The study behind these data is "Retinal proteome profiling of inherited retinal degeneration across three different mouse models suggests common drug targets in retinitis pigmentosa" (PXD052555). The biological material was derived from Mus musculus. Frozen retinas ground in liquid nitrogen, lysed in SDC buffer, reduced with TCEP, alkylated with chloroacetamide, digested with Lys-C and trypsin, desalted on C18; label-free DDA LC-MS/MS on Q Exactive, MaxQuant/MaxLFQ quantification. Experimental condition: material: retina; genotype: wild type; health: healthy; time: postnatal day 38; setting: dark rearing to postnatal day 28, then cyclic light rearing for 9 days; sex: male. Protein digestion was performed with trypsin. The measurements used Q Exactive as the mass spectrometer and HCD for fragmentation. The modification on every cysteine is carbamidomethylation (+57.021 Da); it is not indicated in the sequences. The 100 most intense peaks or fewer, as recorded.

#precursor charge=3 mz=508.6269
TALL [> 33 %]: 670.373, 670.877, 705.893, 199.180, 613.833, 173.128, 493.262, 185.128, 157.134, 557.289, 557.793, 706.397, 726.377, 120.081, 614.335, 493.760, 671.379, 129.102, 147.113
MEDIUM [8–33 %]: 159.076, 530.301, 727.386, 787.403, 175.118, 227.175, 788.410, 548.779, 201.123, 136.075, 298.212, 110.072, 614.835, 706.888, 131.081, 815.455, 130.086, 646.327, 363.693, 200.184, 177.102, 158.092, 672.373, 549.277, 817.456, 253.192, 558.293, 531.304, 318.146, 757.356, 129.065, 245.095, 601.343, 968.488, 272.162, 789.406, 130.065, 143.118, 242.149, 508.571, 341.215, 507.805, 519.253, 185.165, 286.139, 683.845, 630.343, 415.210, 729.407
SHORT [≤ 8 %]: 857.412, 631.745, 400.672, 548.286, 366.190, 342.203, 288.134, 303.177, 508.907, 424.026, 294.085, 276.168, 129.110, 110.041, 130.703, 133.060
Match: LALIQPSRDQVQR
Match probability: 99%
Not ruled out: -
Error: +0.6 ppm; Intensity explained: 50%; Bonds covered: 8 of 12; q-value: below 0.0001; Protein: Phosphoserine phosphatase (Psph, Q99LS3); Taxon: Mus musculus; Observed mass: 1522.859 Da
Fragment annotation: y11 2+ at 670.373; y11 2+ isotope at 670.877; y12 2+ at 705.893; y10 2+ at 613.833; y8 2+ at 493.262; b2 at 185.128; a2 at 157.134; y9 2+ at 557.289; y9 2+ isotope at 557.793; y12 2+ isotope at 706.397; y10 2+ isotope at 614.335; y8 2+ isotope at 493.760; y11 2+ 2nd isotope at 671.379; y4 at 530.301; y1 at 175.118; y9-NH3 2+ at 548.779; b3 at 298.212; y10 2+ 2nd isotope at 614.835; y1-NH3 at 158.092; y9-NH3 2+ isotope at 549.277; y9 2+ 2nd isotope at 558.293; y4 isotope at 531.304; y8-NH3 at 968.488; IQ internal at 242.149; y9-H2O 2+ at 548.286; y2 at 303.177
Likely co-fragmented peptide: LLDAAGANLR [z=2] - b2 at 227.175; b3 at 342.203; y6 at 601.343; y7 at 672.373; b8 at 726.377; y8 at 787.403